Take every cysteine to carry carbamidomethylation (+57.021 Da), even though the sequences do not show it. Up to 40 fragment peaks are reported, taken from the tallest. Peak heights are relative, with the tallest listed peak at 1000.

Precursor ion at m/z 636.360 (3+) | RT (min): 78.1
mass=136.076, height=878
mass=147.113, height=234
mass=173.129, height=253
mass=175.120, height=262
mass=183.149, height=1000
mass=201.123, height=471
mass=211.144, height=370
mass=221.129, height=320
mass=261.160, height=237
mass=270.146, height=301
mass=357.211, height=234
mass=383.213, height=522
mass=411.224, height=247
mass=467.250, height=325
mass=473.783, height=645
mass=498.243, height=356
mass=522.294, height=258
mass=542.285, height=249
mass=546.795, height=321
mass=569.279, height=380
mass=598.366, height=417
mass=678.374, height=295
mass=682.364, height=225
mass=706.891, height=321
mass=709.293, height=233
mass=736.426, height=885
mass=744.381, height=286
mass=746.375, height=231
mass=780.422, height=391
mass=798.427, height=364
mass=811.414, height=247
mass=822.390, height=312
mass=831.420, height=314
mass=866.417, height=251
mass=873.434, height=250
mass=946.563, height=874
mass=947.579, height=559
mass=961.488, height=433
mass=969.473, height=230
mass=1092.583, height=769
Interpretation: KHSQFIGYPITLFVEK, probability 90%
Modified residues: none; Elemental formula: C92H139N21O23; Theoretical neutral mass: 1906.0353 Da; Bond coverage: 5 of 15; From protein: Heat shock protein HSP 90-alpha (Hsp90aa1, P07901); Location: 209-224; Observed mass: 1906.058 Da
Ion assignments: 147.113: y1, 522.294: y4, 736.426: y6, 946.563: y8, 473.783: y8^2, 798.427: b7, 961.488: b8, 357.211: y3-H2O, 780.422: b7-H2O, 136.076: imm Y

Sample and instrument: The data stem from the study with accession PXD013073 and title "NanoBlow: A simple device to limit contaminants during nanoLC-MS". The sample under study is from Mus musculus. Whole mouse brain lysed in SDC, reduced/alkylated, trypsin digested, HLB-SPE cleanup; Easy-nLC 1000 with 7 cm C18-AQ column, 12 or 120 min gradients, Q Exactive positive mode, top-15 DDA HCD. The peptides result from digestion with trypsin. How were the spectra acquired? On Q Exactive, using HCD.